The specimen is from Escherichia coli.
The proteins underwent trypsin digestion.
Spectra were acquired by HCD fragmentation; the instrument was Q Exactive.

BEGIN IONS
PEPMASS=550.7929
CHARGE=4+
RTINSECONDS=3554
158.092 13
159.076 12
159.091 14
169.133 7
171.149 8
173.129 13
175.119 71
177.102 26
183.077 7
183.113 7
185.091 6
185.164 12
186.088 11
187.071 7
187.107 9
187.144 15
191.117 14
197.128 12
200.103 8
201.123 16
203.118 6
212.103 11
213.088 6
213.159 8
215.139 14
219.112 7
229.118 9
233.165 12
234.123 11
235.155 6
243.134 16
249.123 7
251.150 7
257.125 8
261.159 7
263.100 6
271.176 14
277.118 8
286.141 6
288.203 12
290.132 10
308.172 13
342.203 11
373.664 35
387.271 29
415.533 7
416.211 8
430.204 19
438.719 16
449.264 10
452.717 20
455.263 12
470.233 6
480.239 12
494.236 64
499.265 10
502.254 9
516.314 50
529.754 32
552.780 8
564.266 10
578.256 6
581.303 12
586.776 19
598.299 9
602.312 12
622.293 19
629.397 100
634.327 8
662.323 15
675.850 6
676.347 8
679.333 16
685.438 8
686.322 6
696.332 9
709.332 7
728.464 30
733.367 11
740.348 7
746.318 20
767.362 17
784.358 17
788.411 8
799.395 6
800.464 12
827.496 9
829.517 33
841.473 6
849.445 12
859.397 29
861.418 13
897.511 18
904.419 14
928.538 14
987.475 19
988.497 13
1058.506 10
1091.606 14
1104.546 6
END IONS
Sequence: LHGH[Carbamidomethyl]EDLQANAQTVLEVLR, 40%; else [Carbamidomethyl]-LHGHEDLQANAQTVLEVLR, 35%; else LH[Carbamidomethyl]GHEDLQANAQTVLEVLR, 10%
These differ only in where the modification sits.
From protein: Bifunctional protein TrpGD (trpGD, P00904)
Explained peaks (best match): 158.092 is y1-NH3 | 173.129 is TV-CO internal | 175.119 is y1 | 183.113 is TV-H2O internal | 185.164 is VL-CO internal | 186.088 is AN internal | 200.103 is QA internal | 201.123 is TV internal | 213.159 is VL internal | 215.139 is LE-CO internal | 229.118 is DL internal | 243.134 is LE internal | 251.150 is b2 | 257.125 is ANA internal | 271.176 is y2-NH3 | 288.203 is y2 | 308.172 is b3 | 342.203 is VLE internal | 373.664 is b6++ | 387.271 is y3 | 430.204 is b7++ | 494.236 is b8++ | 502.254 is b4 | 516.314 is y4 | 529.754 is b9++ | 578.256 is b10-NH3++ | 586.776 is b10++ | 622.293 is b11++ | 629.397 is y5 | 686.322 is b12++ | 728.464 is y6 | 746.318 is b6 | 829.517 is y7 | 859.397 is b7 | 1058.506 is b9